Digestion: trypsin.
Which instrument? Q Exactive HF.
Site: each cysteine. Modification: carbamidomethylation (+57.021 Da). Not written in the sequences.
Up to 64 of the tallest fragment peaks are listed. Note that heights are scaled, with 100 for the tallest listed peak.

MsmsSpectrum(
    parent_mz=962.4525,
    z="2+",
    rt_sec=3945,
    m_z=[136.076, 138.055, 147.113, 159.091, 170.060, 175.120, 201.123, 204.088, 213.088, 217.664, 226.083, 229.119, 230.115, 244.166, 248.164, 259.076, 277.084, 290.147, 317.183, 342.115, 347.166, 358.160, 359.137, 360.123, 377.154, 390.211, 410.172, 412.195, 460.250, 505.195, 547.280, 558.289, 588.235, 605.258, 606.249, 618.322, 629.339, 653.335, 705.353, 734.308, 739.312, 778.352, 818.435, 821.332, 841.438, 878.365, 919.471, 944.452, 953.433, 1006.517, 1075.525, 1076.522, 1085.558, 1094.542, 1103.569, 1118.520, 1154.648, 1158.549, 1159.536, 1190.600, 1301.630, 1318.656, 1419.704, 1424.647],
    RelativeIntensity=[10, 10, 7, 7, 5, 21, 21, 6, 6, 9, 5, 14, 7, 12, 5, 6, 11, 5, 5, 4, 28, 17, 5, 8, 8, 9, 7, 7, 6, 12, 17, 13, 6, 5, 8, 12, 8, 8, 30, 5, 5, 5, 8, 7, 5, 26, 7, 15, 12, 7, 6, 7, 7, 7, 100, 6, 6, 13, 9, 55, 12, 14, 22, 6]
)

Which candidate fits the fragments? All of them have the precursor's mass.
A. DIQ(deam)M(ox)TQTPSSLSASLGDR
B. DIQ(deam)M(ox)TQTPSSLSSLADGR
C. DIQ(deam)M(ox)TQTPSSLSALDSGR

Answer: A (DIQ(deam)M(ox)TQTPSSLSASLGDR). Matches (b and y ions) = 16 for A, 13 for B and 13 for C.

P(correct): 0.98
Labelled peaks: 1190.600 y12; 705.353 y7; 347.166 y3; 1419.704 y14; 201.123 a2; 175.120 y1; 358.160 b3; 547.280 y5; 1318.656 y13; 229.119 b2; 505.195 b4; 618.322 y6; 953.433 precursor-H2O++; 1301.630 y13-NH3; 277.084 int. Q(deam)M(ox); 606.249 b5; 818.435 y8; 230.115 int. TQ; 460.250 y4; 588.235 b5-H2O; 734.308 b6; 290.147 y2